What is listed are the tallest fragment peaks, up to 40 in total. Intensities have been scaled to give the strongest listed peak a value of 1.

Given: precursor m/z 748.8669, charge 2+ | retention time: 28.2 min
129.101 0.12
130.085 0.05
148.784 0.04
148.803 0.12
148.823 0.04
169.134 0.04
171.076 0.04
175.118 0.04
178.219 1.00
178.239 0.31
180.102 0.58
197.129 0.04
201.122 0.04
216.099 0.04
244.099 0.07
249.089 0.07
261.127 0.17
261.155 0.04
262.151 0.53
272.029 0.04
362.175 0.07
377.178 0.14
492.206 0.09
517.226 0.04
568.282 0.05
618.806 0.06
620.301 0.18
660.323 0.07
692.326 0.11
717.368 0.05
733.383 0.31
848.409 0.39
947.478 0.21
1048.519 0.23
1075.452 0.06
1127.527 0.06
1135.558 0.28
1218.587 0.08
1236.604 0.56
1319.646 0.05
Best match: IM(+15.99)TSTVDIKDDSR
Reliability: near certain, 99%
Mods: oxidation on M2
Chemical formula: C60H105N17O25S
Calculated monoisotopic mass: 1495.7188 Da
Precursor mass error: +0.3 ppm
Intensity explained: 58%
Source protein: Alba DNA/RNA-binding protein (IRP5, Q9LP53)
Location: 79-91
Protein's organism: Arabidopsis thaliana
Fragment annotation: 175.118: y1+ | 262.151: y2+ | 377.178: y3+ | 492.206: y4+ | 620.301: y5+ | 733.383: y6+ | 848.409: y7+ | 947.478: y8+ | 1048.519: y9+ | 1135.558: y10+ | 568.282: y10++ | 1236.604: y11+ | 618.806: y11++ | 692.326: y12++ | 261.127: b2+ | 362.175: b3+ | 1218.587: y11-H2O+ | 1319.646: y12-CH4SO+ | 660.323: y12-CH4SO++ | 197.129: b2-CH4SO+ | 201.122: int(TV) | 249.089: int(M(+15.99)T)

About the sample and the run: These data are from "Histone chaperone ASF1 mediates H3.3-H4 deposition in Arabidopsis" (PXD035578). Source organism: Arabidopsis thaliana. Recorded for this sample: strain: Col-0; method: IP-MS, 140 min gradient, Orbitrap. The proteins were cleaved with trypsin. The technique used to fragment the peptides was HCD.